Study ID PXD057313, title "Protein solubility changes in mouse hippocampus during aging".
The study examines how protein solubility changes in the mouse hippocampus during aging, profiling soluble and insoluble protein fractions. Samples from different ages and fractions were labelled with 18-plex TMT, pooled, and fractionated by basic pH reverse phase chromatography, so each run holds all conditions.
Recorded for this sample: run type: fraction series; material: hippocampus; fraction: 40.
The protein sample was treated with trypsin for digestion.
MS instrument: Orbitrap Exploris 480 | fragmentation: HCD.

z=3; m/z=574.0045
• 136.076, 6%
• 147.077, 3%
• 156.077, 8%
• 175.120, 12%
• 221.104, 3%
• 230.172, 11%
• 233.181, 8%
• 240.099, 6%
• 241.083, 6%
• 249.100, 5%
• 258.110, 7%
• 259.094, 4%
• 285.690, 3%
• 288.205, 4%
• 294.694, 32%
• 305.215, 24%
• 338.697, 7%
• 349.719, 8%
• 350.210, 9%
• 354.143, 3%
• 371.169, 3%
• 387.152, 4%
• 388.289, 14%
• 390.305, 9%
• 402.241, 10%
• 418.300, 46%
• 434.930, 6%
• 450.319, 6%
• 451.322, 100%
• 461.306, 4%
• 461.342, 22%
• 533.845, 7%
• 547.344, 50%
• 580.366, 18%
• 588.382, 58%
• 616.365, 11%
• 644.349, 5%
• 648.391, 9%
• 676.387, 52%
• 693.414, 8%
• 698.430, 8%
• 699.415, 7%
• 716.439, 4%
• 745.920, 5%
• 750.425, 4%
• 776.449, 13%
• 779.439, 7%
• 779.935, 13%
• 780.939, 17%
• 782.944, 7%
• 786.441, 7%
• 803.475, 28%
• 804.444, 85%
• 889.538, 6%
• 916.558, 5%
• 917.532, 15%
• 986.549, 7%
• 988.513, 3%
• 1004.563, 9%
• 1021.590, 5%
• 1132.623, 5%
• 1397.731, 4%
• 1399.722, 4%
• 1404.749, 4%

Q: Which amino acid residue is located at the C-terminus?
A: Lysine, symbol K.

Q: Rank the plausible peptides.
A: [TMTpro]-LEEQISQHK[TMTpro] (confidence 0.99)

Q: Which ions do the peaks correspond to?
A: internal EQ-H2O = 240.099 | internal EE-H2O = 241.083 | internal EQ = 258.110 | internal EE = 259.094 | y2++ = 294.694 | whole tag = 305.215 | y3-NH3++ = 350.210 | internal EEQ = 387.152 | a1 = 390.305 | y4++ = 402.241 | b1 = 418.300 | y1 = 451.322 | b2 = 547.344 | y2 = 588.382 | a3 = 648.391 | b3 = 676.387 | y3-H2O = 698.430 | y3-NH3 = 699.415 | y3 = 716.439 | a4 = 776.449 | b4-H2O = 786.441 | y4 = 803.475 | b4 = 804.444 | a5 = 889.538 | y5 = 916.558 | b5 = 917.532 | b6-H2O = 986.549 | b6 = 1004.563 | b7 = 1132.623